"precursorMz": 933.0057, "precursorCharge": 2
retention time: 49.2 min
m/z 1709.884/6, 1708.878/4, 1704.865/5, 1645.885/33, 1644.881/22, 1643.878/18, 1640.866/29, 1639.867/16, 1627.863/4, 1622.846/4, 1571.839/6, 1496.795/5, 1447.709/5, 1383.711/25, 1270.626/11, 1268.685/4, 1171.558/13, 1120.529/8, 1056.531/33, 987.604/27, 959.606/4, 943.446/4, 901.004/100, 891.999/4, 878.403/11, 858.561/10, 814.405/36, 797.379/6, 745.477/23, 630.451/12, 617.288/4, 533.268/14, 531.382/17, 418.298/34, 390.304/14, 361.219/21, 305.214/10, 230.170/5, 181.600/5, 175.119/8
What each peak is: y1 (175.119), y3 (361.219), y8 (878.403), y10 (1120.529), y13 (1447.709), b1 (418.298), b2 (531.382), b3 (630.451), b4 (745.477), b5 (858.561), b6 (987.604), y8-CH4SO (814.405), y9-CH4SO (943.446), y10-CH4SO (1056.531), y11-CH4SO (1171.558), y12-CH4SO (1270.626), y13-CH4SO (1383.711), a1 (390.304), a6 (959.606), p-CH4SO++ (901.004), cleaved tag (305.214)
Peptide: [+304.2071]-ILVDLEPGTM[+15.9949]DSVR
Est. probability: 55%
Other candidates: [+304.2071]-ILVDLEP[+15.9949]GTMDSVR [45%]
The site of the modification is ambiguous.

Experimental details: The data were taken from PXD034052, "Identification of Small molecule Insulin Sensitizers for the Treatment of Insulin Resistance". The specimen is from Mus musculus. The sample: multiplex: pooled TMTpro-16plex channels of mixed experimental conditions. Cleavage enzyme: trypsin. The instrument in this experiment was Orbitrap Eclipse; ions were fragmented by HCD.